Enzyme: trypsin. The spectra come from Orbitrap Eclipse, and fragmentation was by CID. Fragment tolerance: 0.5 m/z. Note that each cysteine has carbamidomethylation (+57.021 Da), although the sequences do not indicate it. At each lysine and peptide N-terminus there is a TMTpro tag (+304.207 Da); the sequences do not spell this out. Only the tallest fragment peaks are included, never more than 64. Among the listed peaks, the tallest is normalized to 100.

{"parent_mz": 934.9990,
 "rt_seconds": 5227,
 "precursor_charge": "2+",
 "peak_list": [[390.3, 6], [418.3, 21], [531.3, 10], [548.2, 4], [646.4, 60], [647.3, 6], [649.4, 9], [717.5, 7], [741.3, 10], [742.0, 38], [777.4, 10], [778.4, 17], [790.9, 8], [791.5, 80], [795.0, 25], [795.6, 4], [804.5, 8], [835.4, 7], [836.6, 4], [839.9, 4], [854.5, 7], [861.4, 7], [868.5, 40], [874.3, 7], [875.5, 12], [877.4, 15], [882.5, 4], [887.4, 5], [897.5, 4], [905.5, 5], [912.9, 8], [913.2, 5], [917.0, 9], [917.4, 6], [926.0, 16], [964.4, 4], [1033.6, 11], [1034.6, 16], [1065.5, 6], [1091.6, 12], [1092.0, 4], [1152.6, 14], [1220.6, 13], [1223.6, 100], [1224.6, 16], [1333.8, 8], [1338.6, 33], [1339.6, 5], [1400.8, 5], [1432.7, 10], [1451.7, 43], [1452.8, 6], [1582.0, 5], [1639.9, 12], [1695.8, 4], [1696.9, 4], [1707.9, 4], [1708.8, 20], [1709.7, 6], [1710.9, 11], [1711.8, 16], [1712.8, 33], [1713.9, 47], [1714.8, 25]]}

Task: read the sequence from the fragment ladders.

Precursor: m/z 934.9990; charge: 2+; neutral mass: 1867.983 Da.

Here is the y series, read from the C-terminus and starting from water plus a proton (19.018):
y? 649.4: +630.4 = an unresolved gap
y? 778.4: +129.0 = E
y? 964.4: +186.0 = perhaps W, or A + D, or E + G, or S + V (order unknown)
y? 1065.5: +101.1 = T
y? 1152.6: +87.1 = S
y? 1223.6: +71.0 = A
y? 1338.6: +115.0 = D
y? 1451.7: +113.1 = L/I
Remaining mass between the last y ion and MH+: 417.3 = L/I with the terminal +304.21

b-ion ladder, read starting at the N-terminus, from a single proton (1.007):
b1 418.3: +417.3 = L/I with the terminal +304.21
b2 531.3: +113.0 = L/I
b3 646.4: +115.1 = D
b4 717.5: +71.1 = A
b5 804.5: +87.0 = S
b6 905.5: +101.0 = T
b? 1091.6: +186.1 = perhaps W, or A + D, or E + G, or S + V (order unknown)
b? 1220.6: +129.0 = E
b? 1333.8: +113.2 = L/I
b? 1432.7: +98.9 = V
What remains between the final b ion and the whole peptide (MH+, less water)? 418.3 = an unresolved gap

Result: LLDAST[gap 186.1]ELV[gap 418.3], incomplete where a mass is shown. Any L could be I.

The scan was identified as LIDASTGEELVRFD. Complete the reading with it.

GE weighs 186.064, for the gap of 186.1.
RFD weighs 418.196, for the gap of 418.3.
Whole peptide: calculated 1867.985 Da, measured 1867.983.

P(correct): 98%
Interpreted peaks: 390.3 is a1, 418.3 is b1, 531.3 is b2, 646.4 is b3, 647.3 is b3 13C, 649.4 is y5, 717.5 is b4, 778.4 is y6, 795.0 is b12(2+), 804.5 is b5, 868.5 is b13(2+), 887.4 is b6-H2O, 905.5 is b6, 926.0 is parent-H2O(2+), 964.4 is y8, 1065.5 is y9, 1091.6 is b8, 1152.6 is y10, 1220.6 is b9, 1223.6 is y11, 1224.6 is y11 13C, 1333.8 is b10, 1338.6 is y12, 1339.6 is y12 13C, 1432.7 is b11, 1451.7 is y13, 1452.8 is y13 13C, 1707.9 is a13